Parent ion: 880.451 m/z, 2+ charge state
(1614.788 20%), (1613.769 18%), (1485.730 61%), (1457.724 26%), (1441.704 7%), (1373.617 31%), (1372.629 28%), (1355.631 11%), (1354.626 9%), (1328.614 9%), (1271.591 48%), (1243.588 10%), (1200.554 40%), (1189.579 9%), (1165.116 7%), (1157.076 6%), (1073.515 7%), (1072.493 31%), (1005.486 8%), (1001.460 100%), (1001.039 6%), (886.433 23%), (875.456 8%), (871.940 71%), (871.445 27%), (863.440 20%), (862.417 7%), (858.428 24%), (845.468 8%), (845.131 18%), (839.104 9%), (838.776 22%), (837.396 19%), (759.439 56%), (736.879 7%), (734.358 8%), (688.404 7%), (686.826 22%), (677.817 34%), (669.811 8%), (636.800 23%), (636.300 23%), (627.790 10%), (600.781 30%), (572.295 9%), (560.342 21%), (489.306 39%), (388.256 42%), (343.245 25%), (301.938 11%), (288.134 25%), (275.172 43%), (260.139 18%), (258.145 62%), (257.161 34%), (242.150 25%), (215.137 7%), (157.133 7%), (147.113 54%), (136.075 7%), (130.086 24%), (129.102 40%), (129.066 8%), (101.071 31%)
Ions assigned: 147.113: y1 +K; 275.172: y2 +Q; 388.256: y3 +L; 489.306: y4 +T; 560.342: y5 +A; 688.404: y6 +Q; 759.439: y7 +A; 736.879: y12++; 288.134: b2 +TW; 572.295: b4 +QR; 886.433: b6 +WQ; 1001.460: b7 +D; 1072.493: b8 +A; 1200.554: b9 +Q; 600.781: b9++; 1271.591: b10 +A; 636.300: b10++; 1372.629: b11 +T; 686.826: b11++; 1485.730: b12 +L; 1613.769: b13 +Q; 129.102: y1-H2O; 130.086: y1-NH3; 257.161: y2-H2O; 258.145: y2-NH3; 627.790: b10-NH3++; 1354.626: b11-H2O; 677.817: b11-H2O++; 734.358: b12-H2O++; 260.139: a2; 1457.724: a12; 871.445: p-H2O++; 871.940: p-NH3++; 215.137: int TL; 242.150: int LQ; 101.071: imm(Q); 636.800: b10++ iso1; 1355.631: b11-H2O iso1
Best match: TWQRWQDAQATLQK
Confidence: confident, 99%
Calculated mass: 1758.8802 Da; Intensity explained: 78%; Bonds covered: 10 of 13; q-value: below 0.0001; Precursor neutral mass: 1758.887 Da

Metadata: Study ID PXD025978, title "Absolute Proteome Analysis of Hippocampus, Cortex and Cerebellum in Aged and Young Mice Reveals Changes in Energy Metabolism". The sample was obtained from Mus musculus. The sample: strain: C57BL/10J; extract: SDS lysate, MED FASP LysC and trypsin digest. Protease used: trypsin. The instrument was Q Exactive HF, and the fragmentation method was HCD.